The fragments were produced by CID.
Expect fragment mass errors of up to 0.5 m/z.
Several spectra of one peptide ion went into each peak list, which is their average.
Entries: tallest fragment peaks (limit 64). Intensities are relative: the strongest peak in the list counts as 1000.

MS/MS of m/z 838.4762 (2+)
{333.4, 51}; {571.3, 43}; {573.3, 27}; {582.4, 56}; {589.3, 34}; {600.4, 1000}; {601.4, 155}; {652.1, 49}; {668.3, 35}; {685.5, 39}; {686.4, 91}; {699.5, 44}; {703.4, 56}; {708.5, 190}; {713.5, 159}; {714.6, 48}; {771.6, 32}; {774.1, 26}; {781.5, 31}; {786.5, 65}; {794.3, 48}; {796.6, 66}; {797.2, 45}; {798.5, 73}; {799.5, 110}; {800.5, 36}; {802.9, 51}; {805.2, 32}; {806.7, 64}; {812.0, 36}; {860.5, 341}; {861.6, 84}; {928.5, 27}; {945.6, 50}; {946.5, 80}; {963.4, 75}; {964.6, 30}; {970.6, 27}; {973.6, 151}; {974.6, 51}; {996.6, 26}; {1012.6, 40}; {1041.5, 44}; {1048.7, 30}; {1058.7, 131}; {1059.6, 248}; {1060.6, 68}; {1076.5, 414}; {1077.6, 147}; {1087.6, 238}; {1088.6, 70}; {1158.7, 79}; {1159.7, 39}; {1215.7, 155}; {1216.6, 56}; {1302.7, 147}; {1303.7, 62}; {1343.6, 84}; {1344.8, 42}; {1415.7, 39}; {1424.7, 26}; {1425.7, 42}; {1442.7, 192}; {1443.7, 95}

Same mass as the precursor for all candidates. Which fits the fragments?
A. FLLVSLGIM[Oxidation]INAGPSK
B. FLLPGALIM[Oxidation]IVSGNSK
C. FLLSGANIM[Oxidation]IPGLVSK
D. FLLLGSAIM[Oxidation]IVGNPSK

FLLSGANIM[Oxidation]IPGLVSK (C). Matching b and y ions: 8 for A, 7 for B, 18 for C and 9 for D.

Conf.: 99%
Fragment ions: 600.4 y6+; 713.5 y7+; 860.5 y8+; 973.6 y9+; 1087.6 y10+; 1158.7 y11+; 1215.7 y12+; 1302.7 y13+; 1415.7 y14+; 708.5 y14++; 589.3 b6+; 703.4 b7+; 963.4 b9+; 1076.5 b10+; 1343.6 b13+; 1442.7 b14+; 582.4 y6-H2O+; 571.3 b6-H2O+; 685.5 b7-H2O+; 686.4 b7-NH3+; 798.5 b8-H2O+; 799.5 b8-NH3+; 945.6 b9-H2O+; 946.5 b9-NH3+; 1058.7 b10-H2O+; 1059.6 b10-NH3+; 1424.7 b14-H2O+; 1425.7 b14-NH3+; 601.4 y6+ M+1; 714.6 y7+ M+1; 800.5 b8-NH3+ M+1; 861.6 y8+ M+1; 964.6 b9+ M+1; 974.6 y9+ M+1; 1060.6 b10-NH3+ M+1; 1077.6 b10+ M+1; 1088.6 y10+ M+1; 1159.7 y11+ M+1; 1216.6 y12+ M+1; 1303.7 y13+ M+1; 1443.7 b14+ M+1